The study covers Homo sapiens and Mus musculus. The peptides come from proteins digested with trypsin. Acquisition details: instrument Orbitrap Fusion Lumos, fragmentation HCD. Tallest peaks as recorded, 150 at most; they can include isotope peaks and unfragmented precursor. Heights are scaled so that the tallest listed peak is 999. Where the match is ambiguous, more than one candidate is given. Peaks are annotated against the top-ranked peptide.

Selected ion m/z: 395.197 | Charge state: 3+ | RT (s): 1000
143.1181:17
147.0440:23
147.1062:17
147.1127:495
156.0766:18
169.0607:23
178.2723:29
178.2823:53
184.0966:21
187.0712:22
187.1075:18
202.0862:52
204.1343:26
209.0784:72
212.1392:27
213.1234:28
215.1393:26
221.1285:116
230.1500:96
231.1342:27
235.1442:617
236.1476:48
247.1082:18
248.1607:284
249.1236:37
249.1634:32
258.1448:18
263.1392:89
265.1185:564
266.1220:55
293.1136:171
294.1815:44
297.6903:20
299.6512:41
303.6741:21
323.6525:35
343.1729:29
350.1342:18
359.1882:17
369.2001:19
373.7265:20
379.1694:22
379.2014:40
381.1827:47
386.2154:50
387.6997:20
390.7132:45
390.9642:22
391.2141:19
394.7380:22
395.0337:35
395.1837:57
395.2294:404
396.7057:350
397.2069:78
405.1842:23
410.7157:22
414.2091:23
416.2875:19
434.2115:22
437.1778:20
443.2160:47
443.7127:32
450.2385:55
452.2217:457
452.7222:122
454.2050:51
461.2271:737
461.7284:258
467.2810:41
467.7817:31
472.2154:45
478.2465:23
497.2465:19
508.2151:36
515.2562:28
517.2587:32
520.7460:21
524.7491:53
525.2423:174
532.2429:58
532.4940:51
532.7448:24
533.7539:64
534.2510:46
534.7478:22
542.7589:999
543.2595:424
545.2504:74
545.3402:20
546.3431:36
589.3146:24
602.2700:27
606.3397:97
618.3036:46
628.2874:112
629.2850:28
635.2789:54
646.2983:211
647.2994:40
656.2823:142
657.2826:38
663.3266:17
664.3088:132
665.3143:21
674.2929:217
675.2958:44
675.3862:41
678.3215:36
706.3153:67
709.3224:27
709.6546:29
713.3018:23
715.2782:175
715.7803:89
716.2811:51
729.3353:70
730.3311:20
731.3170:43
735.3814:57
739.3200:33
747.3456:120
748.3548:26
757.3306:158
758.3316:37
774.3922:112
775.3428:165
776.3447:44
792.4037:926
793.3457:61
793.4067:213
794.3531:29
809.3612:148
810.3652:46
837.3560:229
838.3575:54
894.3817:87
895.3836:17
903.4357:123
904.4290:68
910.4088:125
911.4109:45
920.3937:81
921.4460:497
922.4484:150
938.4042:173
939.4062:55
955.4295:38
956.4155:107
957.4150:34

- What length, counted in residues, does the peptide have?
  A total of 10 residues.

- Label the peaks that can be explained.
  y1 +K 147.1127; y2 +T 248.1607; y3 +M 379.2014; y4 +A 450.2385; y5 +R 606.3397; y5 2+ 303.6741; y6 +E 735.3814; y7 +G 792.4037; y8 +E 921.4460; y8 2+ 461.2271; y9 2+ +Y 542.7589; b2 +VY 263.1392; y2-H2O 230.1500; y2-NH3 231.1342; y5-NH3 589.3146; y6-H2O 2+ 359.1882; y7-H2O 774.3922; y7-H2O 2+ 387.6997; y8-H2O 903.4357; y8-H2O 2+ 452.2217; y9-H2O 2+ 533.7539; a2 235.1442; internal-EG-H2O 169.0607; internal-EG 187.0712; internal-YE-CO 265.1185; internal-YE 293.1136; internal-GER 343.1729; internal-YEG 350.1342; internal-GERA 414.2091; internal-EGER 472.2154; a2 isotope 236.1476; y2 isotope 249.1634; internal-YE-CO isotope 266.1220; y8-H2O 2+ isotope 452.7222; y8 2+ isotope 461.7284; y9-H2O 2+ isotope 534.2510; y9-H2O 2+ 2nd isotope 534.7478; y9 2+ isotope 543.2595; y7 isotope 793.4067; y8 isotope 922.4484

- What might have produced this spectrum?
  VYEGERAMTK (99%)

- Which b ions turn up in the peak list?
  b2.